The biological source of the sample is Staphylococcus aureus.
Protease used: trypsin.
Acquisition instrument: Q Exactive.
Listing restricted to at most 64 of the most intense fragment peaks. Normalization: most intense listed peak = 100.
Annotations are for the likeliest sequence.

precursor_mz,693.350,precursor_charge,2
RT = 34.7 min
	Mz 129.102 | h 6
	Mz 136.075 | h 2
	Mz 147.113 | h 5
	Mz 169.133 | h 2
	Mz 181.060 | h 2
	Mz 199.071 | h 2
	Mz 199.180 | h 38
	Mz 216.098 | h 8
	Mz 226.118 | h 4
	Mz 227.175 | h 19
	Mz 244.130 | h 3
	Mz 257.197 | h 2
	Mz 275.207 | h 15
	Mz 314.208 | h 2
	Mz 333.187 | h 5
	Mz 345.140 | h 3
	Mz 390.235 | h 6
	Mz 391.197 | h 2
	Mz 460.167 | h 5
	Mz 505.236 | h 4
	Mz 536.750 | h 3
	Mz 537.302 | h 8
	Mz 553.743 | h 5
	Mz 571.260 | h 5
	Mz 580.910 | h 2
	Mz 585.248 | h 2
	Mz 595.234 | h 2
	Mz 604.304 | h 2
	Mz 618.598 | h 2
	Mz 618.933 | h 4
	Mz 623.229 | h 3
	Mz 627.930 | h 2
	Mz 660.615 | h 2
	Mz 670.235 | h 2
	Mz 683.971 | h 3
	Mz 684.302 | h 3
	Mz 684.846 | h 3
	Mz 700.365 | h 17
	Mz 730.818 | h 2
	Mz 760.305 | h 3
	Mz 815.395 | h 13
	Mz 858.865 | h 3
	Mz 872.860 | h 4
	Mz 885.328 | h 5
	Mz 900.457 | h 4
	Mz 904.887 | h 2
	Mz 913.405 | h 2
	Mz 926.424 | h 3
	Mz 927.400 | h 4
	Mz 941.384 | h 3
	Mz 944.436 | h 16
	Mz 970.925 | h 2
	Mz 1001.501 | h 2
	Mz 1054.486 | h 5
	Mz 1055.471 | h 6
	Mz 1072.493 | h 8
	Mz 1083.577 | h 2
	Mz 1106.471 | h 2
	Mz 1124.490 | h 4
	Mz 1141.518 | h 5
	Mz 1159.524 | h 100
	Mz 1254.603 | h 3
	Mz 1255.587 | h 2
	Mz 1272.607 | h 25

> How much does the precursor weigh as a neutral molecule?
1384.685 Da; that is (m/z − 1.00728) times 2.

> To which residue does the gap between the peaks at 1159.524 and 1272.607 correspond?
The spacing of 113.083 matches leucine or isoleucine (L/I), whose residue mass is 113.084.

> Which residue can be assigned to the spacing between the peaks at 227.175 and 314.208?
The spacing comes out at 87.033. That corresponds to serine (S), residue mass 87.032.

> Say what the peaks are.
147.113,y1
275.207,y2
390.235,y3
537.302,y4
700.365,y5
815.395,y6
944.436,y7
1072.493,y8
536.750,y8 2+
1159.524,y9
1272.607,y10
227.175,b2
314.208,b3
129.102,y1-H2O
257.197,y2-H2O
926.424,y7-H2O
927.400,y7-NH3
1054.486,y8-H2O
1055.471,y8-NH3
1141.518,y9-H2O
571.260,y9-H2O 2+
1254.603,y10-H2O
1255.587,y10-NH3
199.180,a2
216.098,internal-SQ
244.130,internal-DK
345.140,internal-SQE
391.197,internal-FDK
460.167,internal-SQED
136.075,Imm-Y

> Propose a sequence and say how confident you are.
ILSQEDYFDKK (firm, 99%)

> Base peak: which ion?
Peak at m/z 1159.524, assigned y9: the last 9 residues (SQEDYFDKK), charge 1+.